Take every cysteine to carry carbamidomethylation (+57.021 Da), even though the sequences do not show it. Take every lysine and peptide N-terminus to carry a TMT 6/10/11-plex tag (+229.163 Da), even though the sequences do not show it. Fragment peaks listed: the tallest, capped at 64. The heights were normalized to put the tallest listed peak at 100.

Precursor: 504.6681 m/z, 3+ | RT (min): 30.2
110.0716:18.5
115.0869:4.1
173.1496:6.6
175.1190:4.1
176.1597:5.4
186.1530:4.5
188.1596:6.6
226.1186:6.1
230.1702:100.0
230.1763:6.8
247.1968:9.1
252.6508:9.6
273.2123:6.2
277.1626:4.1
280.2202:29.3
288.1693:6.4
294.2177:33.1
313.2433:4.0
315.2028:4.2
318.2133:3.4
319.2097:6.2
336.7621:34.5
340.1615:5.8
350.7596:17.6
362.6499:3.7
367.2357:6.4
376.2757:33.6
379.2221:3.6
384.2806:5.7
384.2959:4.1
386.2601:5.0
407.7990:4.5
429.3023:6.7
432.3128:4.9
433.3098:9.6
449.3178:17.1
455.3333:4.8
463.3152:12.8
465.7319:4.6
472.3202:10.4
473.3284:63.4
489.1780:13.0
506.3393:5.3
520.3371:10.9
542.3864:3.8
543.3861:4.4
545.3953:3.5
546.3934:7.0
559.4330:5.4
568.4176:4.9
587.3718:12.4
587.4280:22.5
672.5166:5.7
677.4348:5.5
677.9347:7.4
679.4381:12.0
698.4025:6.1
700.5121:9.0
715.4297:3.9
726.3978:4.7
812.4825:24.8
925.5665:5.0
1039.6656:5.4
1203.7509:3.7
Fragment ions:
230.1702 whole tag
473.3284 y2
376.2757 y1
294.2177 b1^2
812.4825 y5
587.4280 b1
350.7596 b2^2
463.3152 b4^2
587.3718 y3
520.3371 b5^2
700.5121 b2
698.4025 y4-NH3
340.1615 internal PQN
672.5166 a2
1039.6656 b5
559.4330 a1
925.5665 y6
715.4297 y4
Interpretation: KLPQNPK
How sure: 99%
PTMs: only the fixed ones
Precursor mass error: +1.4 ppm
Cleavages seen: 6 of 6
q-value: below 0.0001
Species: Homo sapiens
Order not fixed by the main ion series: none

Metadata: Species: Homo sapiens. Conditions of this sample: run type: fraction series; material: cells; fraction: 7. The proteins were cleaved with trypsin. Fragment spectra were generated by HCD and measured on Q Exactive HF.